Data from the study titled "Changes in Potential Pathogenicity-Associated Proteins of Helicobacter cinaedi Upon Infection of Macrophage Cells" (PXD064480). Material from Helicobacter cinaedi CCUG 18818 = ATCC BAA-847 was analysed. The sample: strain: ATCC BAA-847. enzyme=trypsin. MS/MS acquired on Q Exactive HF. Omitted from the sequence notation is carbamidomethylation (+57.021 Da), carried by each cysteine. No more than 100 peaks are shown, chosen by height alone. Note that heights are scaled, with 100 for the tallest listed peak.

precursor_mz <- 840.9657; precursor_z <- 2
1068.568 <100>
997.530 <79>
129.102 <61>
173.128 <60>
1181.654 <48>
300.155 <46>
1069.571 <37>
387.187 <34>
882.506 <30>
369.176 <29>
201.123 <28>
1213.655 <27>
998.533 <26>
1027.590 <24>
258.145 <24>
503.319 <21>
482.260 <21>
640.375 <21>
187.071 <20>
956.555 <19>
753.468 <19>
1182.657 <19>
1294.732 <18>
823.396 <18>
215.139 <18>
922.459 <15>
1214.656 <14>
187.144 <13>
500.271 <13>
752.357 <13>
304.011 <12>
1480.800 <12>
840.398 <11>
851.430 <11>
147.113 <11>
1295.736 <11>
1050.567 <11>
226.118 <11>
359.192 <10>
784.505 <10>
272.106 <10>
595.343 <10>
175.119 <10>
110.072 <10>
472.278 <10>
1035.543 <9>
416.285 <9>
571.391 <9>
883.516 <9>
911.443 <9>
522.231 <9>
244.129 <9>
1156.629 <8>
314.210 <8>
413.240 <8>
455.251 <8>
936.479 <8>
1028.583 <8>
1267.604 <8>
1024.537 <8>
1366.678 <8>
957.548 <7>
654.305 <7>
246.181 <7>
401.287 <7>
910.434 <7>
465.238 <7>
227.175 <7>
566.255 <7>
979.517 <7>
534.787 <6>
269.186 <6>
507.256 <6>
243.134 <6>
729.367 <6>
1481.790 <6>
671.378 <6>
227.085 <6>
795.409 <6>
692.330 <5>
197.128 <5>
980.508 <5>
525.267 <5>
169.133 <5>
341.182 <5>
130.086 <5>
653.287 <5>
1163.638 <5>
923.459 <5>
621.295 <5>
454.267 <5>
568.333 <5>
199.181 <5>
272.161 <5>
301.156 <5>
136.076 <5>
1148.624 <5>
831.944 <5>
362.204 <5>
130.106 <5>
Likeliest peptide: SIGELLAN[+0.9840]ELHSGLVK
Estimated confidence: 99%
Close rivals: none in contention
Modified residues: deamidation on N8
Elemental formula: C74H125N19O25
Theoretical neutral mass: 1679.9094 Da
Error: +4.4 ppm
Cleavages seen: 13 of 15
Protein: Multifunctional fusion protein (rpoB, A0ABN0B7Z4)
Position in protein: 468-483
Organism: Helicobacter cinaedi
Peaks accounted for: 110.072 immonium H, 129.102 y1-H2O, 130.086 y1-NH3, 130.106 y1-H2O+i, 147.113 y1, 173.128 a2, 187.071 int(GE), 199.181 int(LL-CO), 201.123 b2, 215.139 int(EL-CO), 227.175 int(LL), 243.134 int(EL), 246.181 y2, 258.145 b3, 300.155 int(IGE), 301.156 int(IGE)+i, 359.192 a4, 369.176 b4-H2O, 387.187 b4, 413.240 int(IGEL), 416.285 y4, 472.278 a5, 482.260 b5-H2O, 500.271 b5, 503.319 y5, 534.787 y10^2, 595.343 b6-H2O, 640.375 y6, 753.468 y7, 882.506 y8, 883.516 y8+i, 911.443 b9-NH3, 979.517 y9-H2O, 997.530 y9, 998.533 y9+i, 1050.567 y10-H2O, 1068.568 y10, 1069.571 y10+i, 1163.638 y11-H2O, 1181.654 y11, 1182.657 y11+i, 1294.732 y12, 1295.736 y12+i, 1480.800 y14